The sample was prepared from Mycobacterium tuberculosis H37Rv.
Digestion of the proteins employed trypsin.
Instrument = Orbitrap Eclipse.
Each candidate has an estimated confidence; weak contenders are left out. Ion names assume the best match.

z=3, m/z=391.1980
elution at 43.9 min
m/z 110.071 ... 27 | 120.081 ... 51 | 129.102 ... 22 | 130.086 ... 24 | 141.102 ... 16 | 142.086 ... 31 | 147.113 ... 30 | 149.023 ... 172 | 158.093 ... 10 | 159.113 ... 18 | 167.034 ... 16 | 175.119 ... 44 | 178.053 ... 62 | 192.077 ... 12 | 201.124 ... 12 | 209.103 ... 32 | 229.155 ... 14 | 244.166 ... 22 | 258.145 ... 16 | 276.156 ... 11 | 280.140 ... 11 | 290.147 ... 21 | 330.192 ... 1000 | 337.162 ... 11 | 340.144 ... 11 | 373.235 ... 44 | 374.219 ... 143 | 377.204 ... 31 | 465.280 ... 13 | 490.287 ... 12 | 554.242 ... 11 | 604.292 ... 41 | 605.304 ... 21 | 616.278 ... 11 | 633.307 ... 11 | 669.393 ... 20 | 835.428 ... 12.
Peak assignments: y1 147.113 | y2 276.156 | y3 377.204 | y4 490.287 | y7 835.428 | b4 337.162 | y1-H2O 129.102 | y1-NH3 130.086 | y2-H2O 258.145 | H immonium 110.071
Rank 1: GAAHMVDITEK (prob. 0.90)
Modified residues: none
Precursor mass error: +1.6 ppm
Share of listed intensity explained: 10%
Cleavages seen: 5 of 10
Protein's organism: Mycobacterium tuberculosis